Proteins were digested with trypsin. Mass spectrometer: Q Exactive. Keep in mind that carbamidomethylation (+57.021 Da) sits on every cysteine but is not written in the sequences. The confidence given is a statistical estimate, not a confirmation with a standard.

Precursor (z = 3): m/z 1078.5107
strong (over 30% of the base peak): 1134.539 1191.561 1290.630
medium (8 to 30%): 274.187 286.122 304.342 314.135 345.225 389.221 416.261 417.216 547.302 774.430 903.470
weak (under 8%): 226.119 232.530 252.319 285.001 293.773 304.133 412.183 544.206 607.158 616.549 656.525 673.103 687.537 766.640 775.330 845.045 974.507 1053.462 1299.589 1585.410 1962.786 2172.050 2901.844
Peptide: ATMIGADDPQADLEATETLVGCAENLMAAVR, 0.90
PTMs: only the fixed ones
Error: +1.6 ppm
Intensity explained: 75%
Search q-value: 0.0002
Observed mass: 3232.510 Da
Ion assignments: 226.119 -> int PQ | 274.187 -> y2+ | 286.122 -> b3-H2O+ | 304.133 -> b3+ | 345.225 -> y3+ | 389.221 -> a4+ | 412.183 -> int DPQA | 416.261 -> y4+ | 417.216 -> b4+ | 547.302 -> y5+ | 774.430 -> y7+ | 775.330 -> b8+ | 903.470 -> y8+ | 974.507 -> y9+ | 1053.462 -> b11-H2O+ | 1134.539 -> y10+ | 1191.561 -> y11+ | 1290.630 -> y12+ | 1299.589 -> b13+